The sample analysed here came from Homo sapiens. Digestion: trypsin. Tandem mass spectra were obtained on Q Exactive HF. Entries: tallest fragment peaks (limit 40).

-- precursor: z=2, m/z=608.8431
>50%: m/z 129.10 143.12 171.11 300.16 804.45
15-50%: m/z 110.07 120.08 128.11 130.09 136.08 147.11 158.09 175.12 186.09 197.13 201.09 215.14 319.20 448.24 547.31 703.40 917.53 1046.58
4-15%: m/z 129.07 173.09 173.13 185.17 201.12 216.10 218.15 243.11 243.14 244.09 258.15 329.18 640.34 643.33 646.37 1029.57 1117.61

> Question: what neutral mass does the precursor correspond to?
Neutral mass: 1215.672 Da; formula: (m/z − 1.00728) × 2.

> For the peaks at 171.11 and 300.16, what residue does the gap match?
With a residue mass of 129.04, glutamate (E) matches the gap of 129.05.

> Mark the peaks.
y1-H2O at 129.10; y1-NH3 at 130.09; a2 at 143.12; y1 at 147.11; b2 at 171.11; internal-TA at 173.09; internal-IT-H2O at 197.13; internal-AE at 201.09; y2-NH3 at 201.12; internal-IT at 215.14; y2 at 218.15; internal-EI at 243.14; internal-TGV at 258.15; b3 at 300.16; y3 at 319.20; y4 at 448.24; y5 at 547.31; y6 at 646.37; y7 at 703.40; y8 at 804.45; y9 at 917.53; y10 at 1046.58; y11 at 1117.61

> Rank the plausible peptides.
1) VAEITGVVETAK | 99%

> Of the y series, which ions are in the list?
y1, y2, y3, y4, y5, y6, y7, y8, y9, y10 and y11.

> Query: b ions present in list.
b2 and b3.

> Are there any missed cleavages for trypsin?
No missed cleavages.

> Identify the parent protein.
RNA polymerase-associated protein RTF1 homolog (RTF1, Q92541), residues 402 to 413.